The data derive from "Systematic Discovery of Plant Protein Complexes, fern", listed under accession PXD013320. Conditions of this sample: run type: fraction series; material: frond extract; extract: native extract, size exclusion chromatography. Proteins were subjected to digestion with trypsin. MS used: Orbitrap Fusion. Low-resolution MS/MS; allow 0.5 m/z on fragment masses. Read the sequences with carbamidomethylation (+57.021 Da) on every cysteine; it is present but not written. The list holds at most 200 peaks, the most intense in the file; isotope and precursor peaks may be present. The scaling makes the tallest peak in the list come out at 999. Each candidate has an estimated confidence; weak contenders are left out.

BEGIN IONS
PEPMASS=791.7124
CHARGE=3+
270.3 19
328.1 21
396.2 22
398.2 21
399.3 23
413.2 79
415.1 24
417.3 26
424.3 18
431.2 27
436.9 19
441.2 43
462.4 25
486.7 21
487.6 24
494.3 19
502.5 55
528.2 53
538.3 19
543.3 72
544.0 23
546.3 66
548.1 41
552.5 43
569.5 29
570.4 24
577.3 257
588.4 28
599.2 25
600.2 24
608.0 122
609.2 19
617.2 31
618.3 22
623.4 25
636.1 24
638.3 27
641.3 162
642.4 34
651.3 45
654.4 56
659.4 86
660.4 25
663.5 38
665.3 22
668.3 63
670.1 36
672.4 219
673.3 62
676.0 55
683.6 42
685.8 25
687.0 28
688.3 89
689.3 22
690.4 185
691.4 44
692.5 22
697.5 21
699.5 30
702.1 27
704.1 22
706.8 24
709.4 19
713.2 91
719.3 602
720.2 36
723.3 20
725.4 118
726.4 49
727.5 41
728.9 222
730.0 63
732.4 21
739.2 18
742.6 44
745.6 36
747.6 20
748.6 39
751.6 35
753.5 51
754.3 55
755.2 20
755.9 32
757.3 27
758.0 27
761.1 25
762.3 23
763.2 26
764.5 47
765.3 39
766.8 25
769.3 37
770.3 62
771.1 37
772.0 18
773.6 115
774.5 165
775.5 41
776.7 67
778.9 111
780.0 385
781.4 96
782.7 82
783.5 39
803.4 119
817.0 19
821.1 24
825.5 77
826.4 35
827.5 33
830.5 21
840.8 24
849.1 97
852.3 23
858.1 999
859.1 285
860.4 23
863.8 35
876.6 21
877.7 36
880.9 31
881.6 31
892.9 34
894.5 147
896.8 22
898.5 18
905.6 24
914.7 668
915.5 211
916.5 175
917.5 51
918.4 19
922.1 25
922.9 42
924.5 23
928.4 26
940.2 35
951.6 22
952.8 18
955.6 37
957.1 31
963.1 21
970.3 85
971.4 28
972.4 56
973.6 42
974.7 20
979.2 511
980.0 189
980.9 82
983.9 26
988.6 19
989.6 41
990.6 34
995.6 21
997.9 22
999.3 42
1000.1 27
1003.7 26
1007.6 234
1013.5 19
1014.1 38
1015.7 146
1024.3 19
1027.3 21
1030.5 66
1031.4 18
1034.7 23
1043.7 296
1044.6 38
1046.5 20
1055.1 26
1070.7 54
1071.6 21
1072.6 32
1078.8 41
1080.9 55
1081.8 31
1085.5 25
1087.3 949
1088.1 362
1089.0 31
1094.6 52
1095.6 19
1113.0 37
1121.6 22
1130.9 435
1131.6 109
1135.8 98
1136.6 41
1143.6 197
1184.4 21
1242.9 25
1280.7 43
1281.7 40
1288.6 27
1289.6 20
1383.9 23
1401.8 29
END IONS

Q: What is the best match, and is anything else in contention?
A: LSSEEIEEIEELFHADAAAGGR 99%

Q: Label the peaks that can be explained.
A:
- y5, 431.2
- b5, 546.3
- y12 2+, 608.0
- y7, 617.2
- b6-H2O, 641.3
- b6-H2O isotope, 642.4
- b6, 659.4
- b6 isotope, 660.4
- y13 2+, 672.4
- y8, 688.3
- y8 isotope, 689.3
- y20 3+, 725.4
- y14 2+, 728.9
- y9, 825.5
- y9 isotope, 826.4
- y16-H2O 2+, 849.1
- y16 2+, 858.1
- y17 2+, 914.7
- y18 2+, 979.2
- b18 2+, 1007.6
- b9, 1030.5
- b9 isotope, 1031.4
- y19 2+, 1043.7
- y11, 1085.5
- y20 2+, 1087.3
- y21 2+, 1130.9
- b11, 1288.6
- b11 isotope, 1289.6

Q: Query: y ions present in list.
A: y5, y7, y8, y9, y11, y12, y13, y14, y16, y17, y18, y19, y20 and y21.

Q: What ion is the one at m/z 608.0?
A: m/z 608.0 is due to y12 2+, that is, the last 12 residues (ELFHADAAAGGR), charge 2+.